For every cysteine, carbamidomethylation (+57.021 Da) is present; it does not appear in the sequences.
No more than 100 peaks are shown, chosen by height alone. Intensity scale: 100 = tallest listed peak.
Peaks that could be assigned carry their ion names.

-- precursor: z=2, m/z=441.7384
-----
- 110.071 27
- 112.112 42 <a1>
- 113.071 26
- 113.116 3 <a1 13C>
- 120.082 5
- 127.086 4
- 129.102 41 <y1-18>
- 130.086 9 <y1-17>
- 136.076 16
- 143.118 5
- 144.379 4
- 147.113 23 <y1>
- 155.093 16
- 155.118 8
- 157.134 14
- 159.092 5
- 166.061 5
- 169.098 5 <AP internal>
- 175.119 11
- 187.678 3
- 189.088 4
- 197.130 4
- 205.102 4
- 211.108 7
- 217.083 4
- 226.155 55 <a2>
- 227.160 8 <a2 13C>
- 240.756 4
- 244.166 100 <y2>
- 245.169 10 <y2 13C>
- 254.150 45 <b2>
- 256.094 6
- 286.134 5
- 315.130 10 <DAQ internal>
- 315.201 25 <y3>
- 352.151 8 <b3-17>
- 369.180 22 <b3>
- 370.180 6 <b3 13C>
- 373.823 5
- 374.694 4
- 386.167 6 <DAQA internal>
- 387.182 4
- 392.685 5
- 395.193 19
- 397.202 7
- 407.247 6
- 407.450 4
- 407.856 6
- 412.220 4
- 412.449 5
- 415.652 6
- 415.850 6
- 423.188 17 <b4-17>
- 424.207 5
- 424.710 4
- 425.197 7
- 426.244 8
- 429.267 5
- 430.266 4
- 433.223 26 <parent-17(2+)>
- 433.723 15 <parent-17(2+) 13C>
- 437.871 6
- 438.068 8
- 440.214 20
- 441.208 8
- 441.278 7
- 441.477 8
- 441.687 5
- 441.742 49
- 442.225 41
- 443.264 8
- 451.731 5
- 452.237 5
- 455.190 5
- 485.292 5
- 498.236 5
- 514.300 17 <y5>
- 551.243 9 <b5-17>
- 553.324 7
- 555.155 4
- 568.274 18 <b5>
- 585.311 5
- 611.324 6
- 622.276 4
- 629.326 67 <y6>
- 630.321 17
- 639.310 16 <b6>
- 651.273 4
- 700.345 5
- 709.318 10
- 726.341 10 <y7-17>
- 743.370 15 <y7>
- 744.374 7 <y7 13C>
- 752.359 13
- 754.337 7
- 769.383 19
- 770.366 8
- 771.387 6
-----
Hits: {"[Delta:H(2)C(2)]-LNDAQAPK": "leaning, 75%"}

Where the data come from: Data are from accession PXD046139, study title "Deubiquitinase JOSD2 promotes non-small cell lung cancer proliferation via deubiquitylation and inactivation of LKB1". The biological source of the sample is Homo sapiens. Experimental condition: material: cell lysate affinity pull-down. Proteolysis: trypsin. Mass spectrometer Q Exactive Plus, fragmentation HCD.